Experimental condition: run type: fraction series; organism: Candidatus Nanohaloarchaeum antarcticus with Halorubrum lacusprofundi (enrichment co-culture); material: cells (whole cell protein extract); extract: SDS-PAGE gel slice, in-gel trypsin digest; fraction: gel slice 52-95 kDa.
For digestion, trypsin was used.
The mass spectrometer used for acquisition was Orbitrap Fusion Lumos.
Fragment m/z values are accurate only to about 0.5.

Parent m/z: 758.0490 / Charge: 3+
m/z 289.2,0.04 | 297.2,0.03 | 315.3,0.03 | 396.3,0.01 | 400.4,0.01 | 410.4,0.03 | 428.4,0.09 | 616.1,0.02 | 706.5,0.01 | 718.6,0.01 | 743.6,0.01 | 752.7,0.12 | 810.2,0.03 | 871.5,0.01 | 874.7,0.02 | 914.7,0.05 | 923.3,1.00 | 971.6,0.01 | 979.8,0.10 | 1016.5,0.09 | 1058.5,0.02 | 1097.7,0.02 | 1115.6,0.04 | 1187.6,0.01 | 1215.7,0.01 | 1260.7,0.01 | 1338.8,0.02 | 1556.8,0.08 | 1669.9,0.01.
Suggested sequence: ADKIPEDSRYPGAQVQIDNR
Est. probability: 90%
Theoretical neutral mass: 2271.1244 Da
Precursor mass error: +0.4 ppm
Explained intensity: 78%
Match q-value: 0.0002
Measured neutral mass: 2271.125 Da
Order not fixed by the main ion series: A1-K3, S8-R9, P11-D18, N19-R20
Fragment matches: y2 at 289.2 | b3-H2O at 297.2 | b3 at 315.3 | b4-H2O at 410.4 | b4 at 428.4 | y13^2+ at 752.7 | y14^2+ at 810.2 | y15^2+ at 874.7 | y16^2+ at 923.3 | y17^2+ at 979.8 | y10 at 1097.7 | y11 at 1260.7